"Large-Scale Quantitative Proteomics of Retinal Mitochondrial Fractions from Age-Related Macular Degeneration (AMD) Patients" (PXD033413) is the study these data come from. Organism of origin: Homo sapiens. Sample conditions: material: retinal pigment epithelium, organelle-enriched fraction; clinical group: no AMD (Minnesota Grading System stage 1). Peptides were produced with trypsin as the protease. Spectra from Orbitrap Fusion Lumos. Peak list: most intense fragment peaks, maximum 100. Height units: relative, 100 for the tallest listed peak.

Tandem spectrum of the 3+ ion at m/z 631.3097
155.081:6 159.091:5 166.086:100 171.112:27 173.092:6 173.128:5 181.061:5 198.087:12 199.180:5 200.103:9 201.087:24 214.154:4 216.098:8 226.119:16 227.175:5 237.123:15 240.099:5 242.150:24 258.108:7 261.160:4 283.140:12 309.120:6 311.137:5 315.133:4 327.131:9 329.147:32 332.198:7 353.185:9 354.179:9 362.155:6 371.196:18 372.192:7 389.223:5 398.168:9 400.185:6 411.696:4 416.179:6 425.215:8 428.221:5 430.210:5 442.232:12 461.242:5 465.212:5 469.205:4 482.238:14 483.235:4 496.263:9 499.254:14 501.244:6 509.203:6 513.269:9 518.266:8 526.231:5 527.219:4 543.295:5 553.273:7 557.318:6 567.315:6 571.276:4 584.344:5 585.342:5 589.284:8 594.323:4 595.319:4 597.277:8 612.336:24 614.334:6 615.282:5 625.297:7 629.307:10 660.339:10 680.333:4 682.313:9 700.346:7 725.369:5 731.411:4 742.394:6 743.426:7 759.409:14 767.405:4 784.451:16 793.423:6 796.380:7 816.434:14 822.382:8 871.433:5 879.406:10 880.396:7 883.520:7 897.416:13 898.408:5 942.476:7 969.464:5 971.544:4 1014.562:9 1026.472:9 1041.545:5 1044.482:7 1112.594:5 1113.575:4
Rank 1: AVAEQLFGPQAQAENTAF
Confidence: 99%
Modified residues: none
Chemical formula: C84H126N22O28
Error: -2.1 ppm
Matched intensity: 46%
Protein's organism: Homo sapiens
Order taken from the database: A1-V2, P9-Q10, Q12-T16
Assigned peaks: y1 (166.086), b2 (171.112), a3 (214.154), y2 (237.123), b3 (242.150), int(GPQ) (283.140), int(AEQ-H2O) (311.137), int(AEN) (315.133), int(AEQ) (329.147), b4-H2O (353.185), int(GPQA) (354.179), b4 (371.196), int(QLF) (389.223), int(AQAE) (400.185), int(AENT) (416.179), int(PQAQ) (425.215), int(FGPQ) (430.210), int(AEQL) (442.232), b5 (499.254), int(EQLF) (518.266), a6 (584.344), b6-H2O (594.323), b6-NH3 (595.319), b6 (612.336), precursor-H2O 3+ (625.297), a7 (731.411), b7-NH3 (742.394), b7 (759.409), b8 (816.434), b10 (1041.545), b11 (1112.594)